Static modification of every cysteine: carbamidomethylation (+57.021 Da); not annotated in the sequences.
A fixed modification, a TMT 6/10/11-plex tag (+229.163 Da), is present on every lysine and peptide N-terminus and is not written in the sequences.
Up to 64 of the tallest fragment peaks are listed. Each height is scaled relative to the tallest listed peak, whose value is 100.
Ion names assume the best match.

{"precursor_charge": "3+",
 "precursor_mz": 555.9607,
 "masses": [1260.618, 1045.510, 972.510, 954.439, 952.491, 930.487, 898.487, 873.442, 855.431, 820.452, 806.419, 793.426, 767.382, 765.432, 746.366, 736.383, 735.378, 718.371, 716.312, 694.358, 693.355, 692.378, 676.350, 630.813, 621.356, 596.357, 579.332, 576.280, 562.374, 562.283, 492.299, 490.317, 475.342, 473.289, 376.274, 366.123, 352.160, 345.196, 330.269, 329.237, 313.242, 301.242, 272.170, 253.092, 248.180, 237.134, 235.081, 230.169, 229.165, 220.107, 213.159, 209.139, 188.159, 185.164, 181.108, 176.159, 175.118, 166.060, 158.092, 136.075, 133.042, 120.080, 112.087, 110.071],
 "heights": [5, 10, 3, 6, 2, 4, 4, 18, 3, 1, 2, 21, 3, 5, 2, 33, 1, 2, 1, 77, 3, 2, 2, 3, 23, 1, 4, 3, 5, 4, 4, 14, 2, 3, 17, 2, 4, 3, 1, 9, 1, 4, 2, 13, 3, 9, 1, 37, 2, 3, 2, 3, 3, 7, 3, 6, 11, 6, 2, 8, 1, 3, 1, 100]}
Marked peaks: 376.274 [y1 +K] | 490.317 [y2 +N] | 621.356 [y3 +M] | 736.383 [y4 +D] | 873.442 [y5 +H] | 972.510 [y6 +V] | 329.237 [b1 +V] | 492.299 [b2 +Y] | 579.332 [b3 +S] | 694.358 [b4 +D] | 793.426 [b5 +V] | 930.487 [b6 +H] | 1045.510 [b7 +D] | 473.289 [y2-NH3] | 718.371 [y4-H2O] | 855.431 [y5-H2O] | 676.350 [b4-H2O] | 301.242 [a1] | 765.432 [a5] | 209.139 [internal VH-CO] | 237.134 [internal VH] | 253.092 [internal HD] | 352.160 [internal DVH] | 110.071 [immonium H] | 136.075 [immonium Y] | 230.169 [whole tag]
Possible sequences:
- VYSDVHDMNK (confidence 0.99)
PTMs: only the fixed ones
Formula: C67[13C]8H118N16[15N]2O22S
Monoisotopic mass: 1664.8598 Da
Precursor error: +0.3 ppm
Bonds covered: 9 of 9
Protein match: Conserved oligomeric Golgi complex subunit 6 (NEMVEDRAFT_v1g220028, A7SZM3)
Location: 83-92
Taxon: Nematostella vectensis

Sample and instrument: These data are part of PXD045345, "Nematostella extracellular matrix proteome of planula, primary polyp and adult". Organism: Nematostella vectensis. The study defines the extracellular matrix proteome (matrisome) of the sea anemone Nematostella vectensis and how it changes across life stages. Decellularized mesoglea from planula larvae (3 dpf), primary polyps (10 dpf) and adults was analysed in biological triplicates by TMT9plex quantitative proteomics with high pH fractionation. Proteins were cut into peptides with trypsin. Mass spectrometer: Q Exactive.